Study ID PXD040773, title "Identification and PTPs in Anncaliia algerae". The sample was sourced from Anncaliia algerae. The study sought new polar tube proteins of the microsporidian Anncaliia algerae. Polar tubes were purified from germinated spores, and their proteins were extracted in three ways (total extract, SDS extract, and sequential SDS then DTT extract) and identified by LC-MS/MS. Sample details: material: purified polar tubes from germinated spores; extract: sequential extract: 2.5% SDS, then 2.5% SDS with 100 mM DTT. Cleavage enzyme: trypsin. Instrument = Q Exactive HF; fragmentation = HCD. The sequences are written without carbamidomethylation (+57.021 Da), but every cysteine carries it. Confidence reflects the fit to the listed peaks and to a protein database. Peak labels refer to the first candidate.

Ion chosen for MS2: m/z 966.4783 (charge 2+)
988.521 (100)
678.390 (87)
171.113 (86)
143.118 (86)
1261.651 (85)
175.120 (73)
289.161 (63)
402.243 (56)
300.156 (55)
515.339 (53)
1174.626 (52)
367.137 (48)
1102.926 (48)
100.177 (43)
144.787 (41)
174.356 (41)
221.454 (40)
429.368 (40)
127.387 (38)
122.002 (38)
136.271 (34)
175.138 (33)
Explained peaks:
y1 +R: 175.120
y2 +N: 289.161
y3 +I: 402.243
y4 +L: 515.339
y5 +Y: 678.390
y7 +FY: 988.521
y9 +SV: 1174.626
y10 +S: 1261.651
b2 +AV: 171.113
b3 +E: 300.156
a2: 143.118
ID: AVEENQSSVFYYLINR, 0.99
Modifications: none; Molecular formula: C87H130N22O28; Theoretical neutral mass: 1930.9425 Da; Intensity explained: 64%; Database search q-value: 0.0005; Source protein: Nucleoporin Nup133/Nup155-like N-terminal domain-containing protein (H312_01983, A0A059F018); Position in protein: 255-270; Taxon: Anncaliia algerae; Order taken from the database: A1-V2, E4-Q6, S8-V9, F10-Y11